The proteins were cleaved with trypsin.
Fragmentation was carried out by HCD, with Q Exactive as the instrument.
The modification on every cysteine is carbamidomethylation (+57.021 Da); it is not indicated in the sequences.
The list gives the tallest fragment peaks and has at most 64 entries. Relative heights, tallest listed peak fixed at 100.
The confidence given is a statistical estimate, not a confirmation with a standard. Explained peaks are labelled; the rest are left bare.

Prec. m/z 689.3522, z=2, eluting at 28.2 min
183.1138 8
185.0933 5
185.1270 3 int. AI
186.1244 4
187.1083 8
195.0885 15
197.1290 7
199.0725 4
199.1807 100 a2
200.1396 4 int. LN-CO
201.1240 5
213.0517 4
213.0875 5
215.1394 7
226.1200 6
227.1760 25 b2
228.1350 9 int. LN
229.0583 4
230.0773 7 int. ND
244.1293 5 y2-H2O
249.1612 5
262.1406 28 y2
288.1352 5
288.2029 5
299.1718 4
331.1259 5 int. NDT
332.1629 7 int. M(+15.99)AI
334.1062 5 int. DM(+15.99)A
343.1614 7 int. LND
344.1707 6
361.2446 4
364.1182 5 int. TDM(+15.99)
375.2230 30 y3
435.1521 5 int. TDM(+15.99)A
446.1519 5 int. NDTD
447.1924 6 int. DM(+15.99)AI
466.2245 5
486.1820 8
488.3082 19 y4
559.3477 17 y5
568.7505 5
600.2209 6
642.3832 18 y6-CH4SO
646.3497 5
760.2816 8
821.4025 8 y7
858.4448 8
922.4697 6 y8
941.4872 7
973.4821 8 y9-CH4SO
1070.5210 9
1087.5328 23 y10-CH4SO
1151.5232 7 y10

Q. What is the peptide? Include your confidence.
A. LLNDTDM(+15.99)AIIDK, confident, 99%

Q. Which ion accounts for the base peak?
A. The identity of the m/z 199.1807 peak is a2: the first 2 residues (LL), charge 1+, minus CO.